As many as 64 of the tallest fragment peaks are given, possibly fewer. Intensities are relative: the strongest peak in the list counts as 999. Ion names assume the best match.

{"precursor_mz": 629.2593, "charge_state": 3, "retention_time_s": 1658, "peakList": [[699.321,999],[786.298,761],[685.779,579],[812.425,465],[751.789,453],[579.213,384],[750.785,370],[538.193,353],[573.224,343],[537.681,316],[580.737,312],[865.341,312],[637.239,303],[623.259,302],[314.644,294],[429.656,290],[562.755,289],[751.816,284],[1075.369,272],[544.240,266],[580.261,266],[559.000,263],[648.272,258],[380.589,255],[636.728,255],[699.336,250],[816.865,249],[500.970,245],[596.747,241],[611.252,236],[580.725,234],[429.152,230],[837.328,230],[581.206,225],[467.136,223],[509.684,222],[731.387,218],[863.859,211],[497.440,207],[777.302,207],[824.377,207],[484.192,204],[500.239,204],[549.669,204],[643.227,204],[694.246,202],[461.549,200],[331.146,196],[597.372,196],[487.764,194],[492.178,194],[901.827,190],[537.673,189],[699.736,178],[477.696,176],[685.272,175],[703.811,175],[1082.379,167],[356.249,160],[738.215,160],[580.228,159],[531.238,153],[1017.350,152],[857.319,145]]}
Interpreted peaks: 531.238 -> y3 +Y[Phospho]IR, 314.644 -> y4(2+) +P, 699.321 -> y5 +A, 685.272 -> y10(2+), 857.319 -> b6, 429.152 -> b6(2+), 1017.350 -> b7 +C[Carbamidomethyl], 537.681 -> b8(2+) +G, 611.252 -> y4-17, 623.259 -> precursor-18(3+)
Proposed peptide: HHNQPY[Phospho]C[Carbamidomethyl]GIAPY[Phospho]IR
P(correct): 99%
Close rivals: nothing close
Elemental formula: C77H114N24O26P2S
Calculated mass: 1884.7532 Da
Mass error: +1.5 ppm
Protein match: U1 small nuclear ribonucleoprotein 70 kDa (SNRNP70, P08621)
Precursor neutral mass: 1884.756 Da
Residues the ladder does not order: H1-Q4, P5-Y6, Y12-R14

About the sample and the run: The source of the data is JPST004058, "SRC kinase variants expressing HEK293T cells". The sample comes from Homo sapiens. The proteins were cleaved with trypsin.